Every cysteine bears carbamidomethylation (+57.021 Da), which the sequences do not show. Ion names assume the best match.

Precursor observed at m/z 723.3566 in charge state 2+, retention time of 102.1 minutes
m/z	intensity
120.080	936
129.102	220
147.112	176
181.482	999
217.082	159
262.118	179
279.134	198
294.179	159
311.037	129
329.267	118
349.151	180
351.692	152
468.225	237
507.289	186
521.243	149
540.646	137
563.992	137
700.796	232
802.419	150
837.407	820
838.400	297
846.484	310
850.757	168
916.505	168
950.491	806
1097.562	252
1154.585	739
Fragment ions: y1 +K = 147.112; y2 +F = 294.179; y4 +NV = 507.289; y7 +NSE = 837.407; y8 +I = 950.491; y9 +F = 1097.562; y10 +G = 1154.585; b4 = 349.151; y1-H2O = 129.102; int. SE = 217.082; int. GFG = 262.118; imm(F) = 120.080
Top hit: SGFGFINSENVFK
Confidence: 0.99
PTMs: none
Molecular formula: C67H96N16O20
Theoretical neutral mass: 1444.6987 Da
Bond coverage: 7 of 12
Neutral mass: 1444.699 Da
Peptide ends: one end was not made by the enzyme
Order not fixed by the main ion series: S1-F3, N7-E9, N10-V11

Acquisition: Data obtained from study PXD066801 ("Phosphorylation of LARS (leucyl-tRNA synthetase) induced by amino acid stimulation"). The sample material stems from Homo sapiens. Digest: trypsin. Data acquired on Orbitrap Eclipse.